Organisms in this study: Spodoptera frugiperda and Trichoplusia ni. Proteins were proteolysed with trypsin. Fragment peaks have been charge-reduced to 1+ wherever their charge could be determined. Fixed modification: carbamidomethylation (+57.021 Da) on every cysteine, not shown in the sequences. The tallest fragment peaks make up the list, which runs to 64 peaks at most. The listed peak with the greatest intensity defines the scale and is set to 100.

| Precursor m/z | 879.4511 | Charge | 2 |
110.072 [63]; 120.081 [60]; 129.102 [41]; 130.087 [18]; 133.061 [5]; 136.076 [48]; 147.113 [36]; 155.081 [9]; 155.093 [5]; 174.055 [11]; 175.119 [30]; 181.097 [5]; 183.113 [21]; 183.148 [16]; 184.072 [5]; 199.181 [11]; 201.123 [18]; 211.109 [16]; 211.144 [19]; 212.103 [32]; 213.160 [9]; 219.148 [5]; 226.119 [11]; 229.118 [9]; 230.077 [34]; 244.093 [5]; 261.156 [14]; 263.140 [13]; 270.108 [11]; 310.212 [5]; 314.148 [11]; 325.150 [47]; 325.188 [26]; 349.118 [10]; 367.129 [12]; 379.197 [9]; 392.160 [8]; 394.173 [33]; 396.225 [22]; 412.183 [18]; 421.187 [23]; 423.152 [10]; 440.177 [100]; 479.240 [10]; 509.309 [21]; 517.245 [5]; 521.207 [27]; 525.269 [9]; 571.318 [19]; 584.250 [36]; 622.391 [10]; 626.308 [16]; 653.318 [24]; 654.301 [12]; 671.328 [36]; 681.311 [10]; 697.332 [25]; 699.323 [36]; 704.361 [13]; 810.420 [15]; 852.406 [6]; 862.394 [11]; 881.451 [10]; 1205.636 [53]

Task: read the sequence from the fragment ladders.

The precursor ion (m/z 879.4511, charge 2+) has a neutral mass of 1756.888 Da.

y series, C-terminal residue first, counted from water plus a proton (19.018):
y1 147.113: +128.095 = K
y2 261.156: +114.043 = N
y3 421.187: +160.031 = C(+57.02)
y4 584.250: +163.063 = Y
y5 697.332: +113.082 = L/I
y6 810.420: +113.088 = L/I
y7 881.451: +71.031 = A
y? 1205.636: +324.185 = a gap of unknown composition
Going from the last y ion to the whole peptide (MH+): 552.26 = a gap of unknown composition

b series (read from the N-terminus; start 1.007, a proton):
b? 211.109: +210.102 = a gap of unknown composition
b? 325.150: +114.041 = N
b? 440.177: +115.027 = D

Given the precursor mass, the b ion at 440.177 and the y ion at 1205.636 break bonds that are 113.09 apart: L/I

So far the sequence reads (210.102 Da)NDL(324.185 Da)ALLYCNK, with masses in place of the unread parts. I and L are not distinguished.

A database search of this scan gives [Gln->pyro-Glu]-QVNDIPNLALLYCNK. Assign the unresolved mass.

210.102: [Gln->pyro-Glu]-QV, 210.100 by calculation
324.185: PNL, 324.180 by calculation
Whole peptide: calculated 1756.882 Da, measured 1756.888.

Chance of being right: 99%
Identified fragments:
m/z 129.102: y1-18
m/z 130.087: y1-17
m/z 136.076: Y immonium
m/z 147.113: y1
m/z 183.113: a2
m/z 211.109: b2
m/z 261.156: y2
m/z 325.150: b3
m/z 325.188: internal-IPN
m/z 396.225: internal-PNLA
m/z 412.183: a4
m/z 421.187: y3
m/z 423.152: b4-17
m/z 440.177: b4
m/z 509.309: internal-PNLAL
m/z 584.250: y4
m/z 622.391: internal-PNLALL
m/z 697.332: y5
m/z 810.420: y6
m/z 881.451: y7
m/z 1205.636: y10